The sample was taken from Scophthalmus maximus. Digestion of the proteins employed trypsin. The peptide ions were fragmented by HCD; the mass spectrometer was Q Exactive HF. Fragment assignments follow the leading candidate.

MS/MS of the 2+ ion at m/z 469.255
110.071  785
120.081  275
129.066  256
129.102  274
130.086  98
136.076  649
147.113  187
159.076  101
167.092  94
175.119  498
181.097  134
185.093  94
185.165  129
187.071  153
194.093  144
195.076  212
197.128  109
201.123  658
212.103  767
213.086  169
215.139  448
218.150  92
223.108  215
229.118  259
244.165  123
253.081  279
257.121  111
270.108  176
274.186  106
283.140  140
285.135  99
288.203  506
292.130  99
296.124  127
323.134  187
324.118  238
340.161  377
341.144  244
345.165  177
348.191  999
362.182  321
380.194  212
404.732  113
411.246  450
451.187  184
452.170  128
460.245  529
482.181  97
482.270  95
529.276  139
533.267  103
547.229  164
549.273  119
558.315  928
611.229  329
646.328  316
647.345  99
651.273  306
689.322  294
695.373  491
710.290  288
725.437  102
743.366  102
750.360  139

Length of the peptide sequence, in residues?
Residue count: 7.

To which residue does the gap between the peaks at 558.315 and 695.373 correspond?
The difference is 137.058, which corresponds to histidine (H), residue mass 137.059.

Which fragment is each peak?
175.119	y1
274.186	y2
411.246	y3
558.315	y4
695.373	y5
348.191	y5²⁺
404.732	y6²⁺
380.194	b3
362.182	b3-H2O
215.139	a2
460.245	prec-H2O²⁺
110.071	imm(H)
120.081	imm(F)

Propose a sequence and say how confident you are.
EIHFHVR (very strong)

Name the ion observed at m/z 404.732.
The ion y6²⁺ accounts for m/z 404.732: the last 6 residues (IHFHVR), charge 2+.